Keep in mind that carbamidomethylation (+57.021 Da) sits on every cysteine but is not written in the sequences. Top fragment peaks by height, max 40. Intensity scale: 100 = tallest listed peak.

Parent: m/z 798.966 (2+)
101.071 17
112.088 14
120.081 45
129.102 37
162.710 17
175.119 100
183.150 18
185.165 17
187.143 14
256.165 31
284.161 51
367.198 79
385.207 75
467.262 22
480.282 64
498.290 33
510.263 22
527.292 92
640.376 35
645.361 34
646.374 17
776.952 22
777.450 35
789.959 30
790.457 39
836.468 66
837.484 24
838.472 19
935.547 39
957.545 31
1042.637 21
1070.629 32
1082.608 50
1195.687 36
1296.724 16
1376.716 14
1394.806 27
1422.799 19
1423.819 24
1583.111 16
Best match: [Acetyl]-AGLTLFVGRLPPSAR [0.99]
Modifications: acetylation on the N-terminus; Monoisotopic mass: 1595.9148 Da; Share of listed intensity explained: 77%; From protein: RNA-binding protein 28 (RBM28, Q9NW13); Organism: Homo sapiens; Observed mass: 1595.917 Da
Fragment assignments: y(1) (175.119), y(5) (527.292), b(4)-H2O (367.198), b(4) (385.207), y(8)-NH3 (836.468), b(5)-H2O (480.282), b(3) (284.161), y(10)-NH3 (1082.608), Imm-F (120.081), y(9)-NH3 (935.547), parent-NH3^2 (790.457), y(11)-NH3 (1195.687), y(6) (640.376), b(6) (645.361), b(5) (498.290), b(10) (1070.629), b(9) (957.545), a(3) (256.165), parent-H2O^2 (789.959), a(14) (1394.806), y(5)-NH3 (510.263), a(10) (1042.637), b(14) (1422.799), y(12)-NH3 (1296.724), Imm-R-NH3 (112.088)

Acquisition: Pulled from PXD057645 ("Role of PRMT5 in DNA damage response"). Sample from Homo sapiens. Conditions of this sample: treatment: untreated. Proteins were proteolysed with trypsin. Instrument: Orbitrap Exploris 240 (fragmentation by HCD).